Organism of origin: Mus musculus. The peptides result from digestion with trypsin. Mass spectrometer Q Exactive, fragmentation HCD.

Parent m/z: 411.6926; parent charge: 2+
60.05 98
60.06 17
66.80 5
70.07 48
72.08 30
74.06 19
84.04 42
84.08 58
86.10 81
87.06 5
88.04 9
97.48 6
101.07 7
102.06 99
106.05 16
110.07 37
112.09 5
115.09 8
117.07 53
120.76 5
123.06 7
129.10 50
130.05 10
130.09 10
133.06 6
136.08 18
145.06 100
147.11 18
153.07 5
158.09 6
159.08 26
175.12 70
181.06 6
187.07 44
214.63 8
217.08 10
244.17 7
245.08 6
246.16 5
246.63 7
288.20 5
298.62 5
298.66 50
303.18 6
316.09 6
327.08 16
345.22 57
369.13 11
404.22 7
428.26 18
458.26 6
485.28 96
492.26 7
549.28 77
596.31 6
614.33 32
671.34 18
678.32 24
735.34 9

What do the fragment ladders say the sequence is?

The precursor is at m/z 411.6926, its charge is 2+, and its neutral mass is 821.371 Da.

y series, C-terminal residue first, counted from water plus a proton (19.018):
y1 175.12: +156.10 = R
y2 288.20: +113.08 = L/I
y3 345.22: +57.02 = G
y4 492.26: +147.04 = M(+15.99)
y5 549.28: +57.02 = G
y6 678.32: +129.04 = E
y7 735.34: +57.02 = G
Between the last y ion and the whole peptide (MH+): 87.04 = S

The match is SGEGM[+15.9949]GIR (calculated mass 821.370 Da). Note that the steps do not separate L from I.

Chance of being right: 99%
Identified fragments: 175.12 is y1 +R, 288.20 is y2 +I, 345.22 is y3 +G, 492.26 is y4 +M[+15.9949], 246.63 is y4 2+, 549.28 is y5 +G, 678.32 is y6 +E, 735.34 is y7 +G, 145.06 is b2 +SG, 158.09 is y1-NH3, 428.26 is y4-CH4SO, 214.63 is y4-CH4SO 2+, 485.28 is y5-CH4SO, 614.33 is y6-CH4SO, 60.05 is a1, 117.07 is a2, 84.04 is imm(E-H2O), 86.10 is imm(L/I), 102.06 is imm(E), 112.09 is imm(R-NH3)